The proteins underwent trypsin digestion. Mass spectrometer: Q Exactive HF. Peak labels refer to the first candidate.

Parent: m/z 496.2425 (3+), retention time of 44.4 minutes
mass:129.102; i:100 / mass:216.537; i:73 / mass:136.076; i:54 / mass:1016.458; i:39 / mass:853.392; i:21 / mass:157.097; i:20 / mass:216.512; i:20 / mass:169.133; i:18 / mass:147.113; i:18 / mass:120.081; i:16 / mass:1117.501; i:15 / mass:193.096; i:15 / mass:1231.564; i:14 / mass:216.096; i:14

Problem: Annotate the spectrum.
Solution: y1 147.11 | y6 853.39 | y7 1016.46 | y8 1117.50 | y9 1231.56 | b2 157.10 | a2 129.10 | internal-NT 216.10 | imm(F) 120.08 | imm(Y) 136.08

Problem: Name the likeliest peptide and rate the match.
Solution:
* VGVNTYC(cam)YHFVK (confidence 0.99)

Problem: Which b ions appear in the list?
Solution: b2.

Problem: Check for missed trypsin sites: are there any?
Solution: No site was missed.

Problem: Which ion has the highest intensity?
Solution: Peak m/z 129.102 -> a2: the first 2 residues (VG), charge 1+, minus CO.